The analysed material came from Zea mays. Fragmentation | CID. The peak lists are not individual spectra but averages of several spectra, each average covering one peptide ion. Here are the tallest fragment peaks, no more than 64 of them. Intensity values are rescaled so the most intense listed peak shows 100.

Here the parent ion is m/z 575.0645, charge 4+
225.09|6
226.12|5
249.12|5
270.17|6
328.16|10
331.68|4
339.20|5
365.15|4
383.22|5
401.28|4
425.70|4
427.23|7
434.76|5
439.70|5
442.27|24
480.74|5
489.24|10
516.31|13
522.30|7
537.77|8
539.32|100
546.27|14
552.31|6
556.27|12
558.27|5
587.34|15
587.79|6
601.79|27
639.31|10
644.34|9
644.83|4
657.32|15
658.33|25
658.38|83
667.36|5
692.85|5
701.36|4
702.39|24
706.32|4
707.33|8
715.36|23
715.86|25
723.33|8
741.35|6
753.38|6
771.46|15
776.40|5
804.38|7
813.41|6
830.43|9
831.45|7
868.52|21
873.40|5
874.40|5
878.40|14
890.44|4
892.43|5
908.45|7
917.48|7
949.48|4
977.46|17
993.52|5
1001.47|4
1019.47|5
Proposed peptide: SHSATGSLHVPQLNPIAADILR
Confidence: firm
Modified residues: none
Cleavages seen: 13 of 21
Identified fragments: b2 225.09; internal-PQ 226.12; internal-PQL 339.20; b4-18 365.15; y3 401.28; y8^2 434.76; b9^2 439.70; b10^2 489.24; y4 516.31; b11^2 537.77; y10-18^2 539.32; y5 587.34; b12^2 601.79; b13^2 658.33; y6 658.38; b14^2 715.36; b14^2 M+1 715.86; b8-18 723.33; b8 741.35; y7 771.46; y8 868.52; b9 878.40; a10 949.48; b10 977.46